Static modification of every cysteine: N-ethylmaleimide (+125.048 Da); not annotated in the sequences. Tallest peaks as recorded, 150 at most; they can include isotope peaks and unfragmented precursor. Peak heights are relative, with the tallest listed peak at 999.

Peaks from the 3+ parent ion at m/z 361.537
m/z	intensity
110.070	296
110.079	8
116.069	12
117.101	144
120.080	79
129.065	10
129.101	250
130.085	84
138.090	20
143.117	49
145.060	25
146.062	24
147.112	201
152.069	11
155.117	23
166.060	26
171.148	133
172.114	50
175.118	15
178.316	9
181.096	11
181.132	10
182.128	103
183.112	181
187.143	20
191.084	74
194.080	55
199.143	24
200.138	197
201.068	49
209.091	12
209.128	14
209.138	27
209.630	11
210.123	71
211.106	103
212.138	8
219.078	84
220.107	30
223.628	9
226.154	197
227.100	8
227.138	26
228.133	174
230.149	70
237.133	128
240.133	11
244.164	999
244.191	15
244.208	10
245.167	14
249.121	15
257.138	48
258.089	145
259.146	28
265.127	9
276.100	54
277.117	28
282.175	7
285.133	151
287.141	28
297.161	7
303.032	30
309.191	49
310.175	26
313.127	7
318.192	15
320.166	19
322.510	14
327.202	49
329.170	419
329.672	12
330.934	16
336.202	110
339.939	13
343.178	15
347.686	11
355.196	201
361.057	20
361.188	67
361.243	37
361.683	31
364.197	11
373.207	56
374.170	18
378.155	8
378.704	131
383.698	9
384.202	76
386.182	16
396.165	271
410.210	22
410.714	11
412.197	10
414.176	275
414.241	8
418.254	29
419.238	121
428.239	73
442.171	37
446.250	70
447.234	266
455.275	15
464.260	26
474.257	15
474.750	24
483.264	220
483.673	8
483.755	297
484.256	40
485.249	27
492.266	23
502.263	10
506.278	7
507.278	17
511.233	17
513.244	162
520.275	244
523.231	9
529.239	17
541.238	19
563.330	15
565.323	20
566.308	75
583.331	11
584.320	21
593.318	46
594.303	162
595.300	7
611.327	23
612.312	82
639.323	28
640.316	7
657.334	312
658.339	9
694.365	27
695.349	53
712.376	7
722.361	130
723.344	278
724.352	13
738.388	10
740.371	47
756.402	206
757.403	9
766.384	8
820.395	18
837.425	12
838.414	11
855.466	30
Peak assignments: y1 = 147.112 | y2 = 244.164 | y3 = 373.207 | y4 = 520.275 | y5 = 657.334 | y5++ = 329.170 | y6 = 756.402 | y6++ = 378.704 | y7 = 855.466 | y7++ = 428.239 | y8++ = 492.266 | b2 = 228.133 | b3 = 327.202 | b5 = 563.330 | y1-H2O = 129.101 | y1-NH3 = 130.085 | y2-H2O = 226.154 | y2-NH3 = 227.138 | y3-H2O = 355.196 | y4-H2O = 502.263 | y5-H2O = 639.323 | y5-H2O++ = 320.166 | y6-H2O = 738.388 | y8-H2O++ = 483.264 | y8-NH3++ = 483.755 | b2-H2O = 210.123 | b2-NH3 = 211.106 | b3-H2O = 309.191 | b3-NH3 = 310.175 | a2 = 200.138 | internal VV-CO = 171.148 | internal VV = 199.143 | internal EP-H2O = 209.091 | internal VH-CO = 209.138 | internal EP = 227.100 | internal VH = 237.133 | internal FE-CO = 249.121 | internal HF-CO = 257.138 | internal FE = 277.117 | internal HF = 285.133 | internal VVH = 336.202 | internal FEP = 374.170 | internal VHF = 384.202 | internal HFE-H2O = 396.165 | internal HFE = 414.176 | internal QVVH = 464.260 | internal VHFE = 513.244 | imm H = 110.070 | imm F = 120.080 | y2 13C = 245.167 | y5++ 13C = 329.672 | y8-NH3++ 13C = 484.256 | y5 13C = 658.339 | y6 13C = 757.403
Hits:
1. VQVVHFEPK 99%
PTMs: none | Chemical formula: C51H79N13O13 | Theoretical neutral mass: 1081.5920 Da | Matched intensity: 65% | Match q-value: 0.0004 | Measured neutral mass: 1081.589 Da | Order not shown by the fragments: none

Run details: Organisms in this study: Yarrowia lipolytica and Rhodotorula toruloides. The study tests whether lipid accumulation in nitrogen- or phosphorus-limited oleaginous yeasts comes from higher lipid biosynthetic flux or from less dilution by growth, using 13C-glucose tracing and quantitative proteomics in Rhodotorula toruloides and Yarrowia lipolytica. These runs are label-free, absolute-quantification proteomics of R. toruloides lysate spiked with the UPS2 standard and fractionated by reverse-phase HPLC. Experimental condition: strain: IFO0880; material: cells; method: label-free data-dependent acquisition, Orbitrap Fusion Lumos. Peptides were produced with trypsin as the protease. Frag. method: HCD.